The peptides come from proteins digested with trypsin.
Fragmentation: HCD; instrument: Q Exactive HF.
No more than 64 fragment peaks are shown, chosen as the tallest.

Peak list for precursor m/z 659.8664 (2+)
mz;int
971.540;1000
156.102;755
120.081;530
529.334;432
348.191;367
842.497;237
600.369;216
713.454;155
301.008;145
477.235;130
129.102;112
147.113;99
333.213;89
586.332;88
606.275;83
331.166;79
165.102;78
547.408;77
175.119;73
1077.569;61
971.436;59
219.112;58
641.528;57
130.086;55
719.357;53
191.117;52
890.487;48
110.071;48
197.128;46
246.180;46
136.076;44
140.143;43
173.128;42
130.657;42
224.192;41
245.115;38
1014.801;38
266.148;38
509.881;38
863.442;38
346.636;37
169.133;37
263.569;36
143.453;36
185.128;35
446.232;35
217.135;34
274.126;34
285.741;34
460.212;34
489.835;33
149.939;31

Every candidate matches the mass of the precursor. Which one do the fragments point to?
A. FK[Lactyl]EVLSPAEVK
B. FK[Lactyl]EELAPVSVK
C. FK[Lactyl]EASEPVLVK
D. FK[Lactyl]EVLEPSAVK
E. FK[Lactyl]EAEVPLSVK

FK[Lactyl]EELAPVSVK, listed as B. Per candidate, the matched b and y ions number 7 for A, 13 for B, 7 for C, 7 for D and 8 for E.

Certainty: 90%
Fragment ions: 147.113 y1, 246.180 y2, 333.213 y3, 529.334 y5, 600.369 y6, 713.454 y7, 842.497 y8, 971.540 y9, 586.332 y10++, 348.191 b2, 477.235 b3, 606.275 b4, 719.357 b5, 129.102 y1-H2O, 130.086 y1-NH3, 331.166 b2-NH3, 460.212 b3-NH3, 169.133 internal PV-CO, 185.128 internal LA, 197.128 internal PV, 120.081 F immonium